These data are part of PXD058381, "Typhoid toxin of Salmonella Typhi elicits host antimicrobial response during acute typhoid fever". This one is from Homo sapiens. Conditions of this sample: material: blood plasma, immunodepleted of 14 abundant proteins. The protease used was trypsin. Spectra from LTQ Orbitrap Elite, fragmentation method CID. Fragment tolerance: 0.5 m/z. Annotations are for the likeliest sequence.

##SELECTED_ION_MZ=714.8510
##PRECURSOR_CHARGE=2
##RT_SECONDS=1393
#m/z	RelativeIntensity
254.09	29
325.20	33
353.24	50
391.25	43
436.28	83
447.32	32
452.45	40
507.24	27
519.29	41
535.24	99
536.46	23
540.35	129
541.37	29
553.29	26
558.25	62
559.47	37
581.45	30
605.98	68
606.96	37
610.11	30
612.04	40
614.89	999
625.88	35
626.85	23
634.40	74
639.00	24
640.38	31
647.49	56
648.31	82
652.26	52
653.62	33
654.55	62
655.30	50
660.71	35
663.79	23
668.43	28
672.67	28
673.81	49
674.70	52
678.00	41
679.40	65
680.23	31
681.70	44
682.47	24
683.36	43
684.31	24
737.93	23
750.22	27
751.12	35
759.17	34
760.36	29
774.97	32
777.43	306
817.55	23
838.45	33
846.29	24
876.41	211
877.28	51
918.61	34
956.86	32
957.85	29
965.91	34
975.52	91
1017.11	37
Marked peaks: 391.25 (y3 +ESR), 519.29 (y4 +Q), 648.31 (y5 +E), 777.43 (y6 +E), 876.41 (y7 +V), 975.52 (y8 +V), 614.89 (y10²⁺ +PK[Formyl]), 553.29 (b5), 436.28 (b4-H2O), 535.24 (b5-H2O), 634.40 (b6-H2O), 877.28 (y7 iso1)
Rank 1: EAPK[Formyl]VVEEQESR
Probability correct: 80%
Not ruled out: [Formyl]-EAPKVVEEQESR (5%)
The doubt is over which residue is modified.
Precursor neutral mass: 1427.687 Da